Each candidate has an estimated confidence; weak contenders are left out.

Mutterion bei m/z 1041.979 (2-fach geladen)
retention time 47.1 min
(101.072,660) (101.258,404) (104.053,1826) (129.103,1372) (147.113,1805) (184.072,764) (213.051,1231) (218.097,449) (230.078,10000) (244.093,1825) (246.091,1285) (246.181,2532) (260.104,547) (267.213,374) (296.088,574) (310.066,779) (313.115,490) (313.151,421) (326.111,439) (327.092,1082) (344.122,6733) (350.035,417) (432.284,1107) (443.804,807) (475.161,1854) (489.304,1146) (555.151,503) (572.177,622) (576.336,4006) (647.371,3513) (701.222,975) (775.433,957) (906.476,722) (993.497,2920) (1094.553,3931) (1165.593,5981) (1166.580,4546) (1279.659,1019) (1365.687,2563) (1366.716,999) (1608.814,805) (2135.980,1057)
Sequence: NDNMNESIATSMQASGSVVK
Posterior probability: 99%
Molecular formula: C82H139N25O34S2
Calculated mass: 2081.9358 Da
Share of listed intensity explained: 78%
Bond coverage: 14 of 19
Protein: Lipoprotein (HMPREF9195_00144, A0AA87TG13)
Residues: 410-429
Stretches of unproven order: N1-D2, N5-I8, S17-V18
Peaks accounted for: b2 (230.078) | b3 (344.122) | y12 (1165.593) | y6 (576.336) | y11 (1094.553) | y7 (647.371) | y10 (993.497) | y2 (246.181) | b4 (475.161) | immonium M (104.053) | int NE (244.093) | y1 (147.113) | y1-H2O (129.103) | int NM (246.091) | b2-NH3 (213.051) | y5 (489.304) | y4 (432.284) | b3-NH3 (327.092) | b6-NH3 (701.222) | y8 (775.433) | y9 (906.476) | immonium Q (101.072) | b5-NH3 (572.177) | int NM-CO (218.097) | b3-H2O (326.111)

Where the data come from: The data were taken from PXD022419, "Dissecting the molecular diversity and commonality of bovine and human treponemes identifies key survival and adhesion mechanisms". Experimental condition: material: cell pellet. Enzyme: trypsin. Acquired on Q Exactive.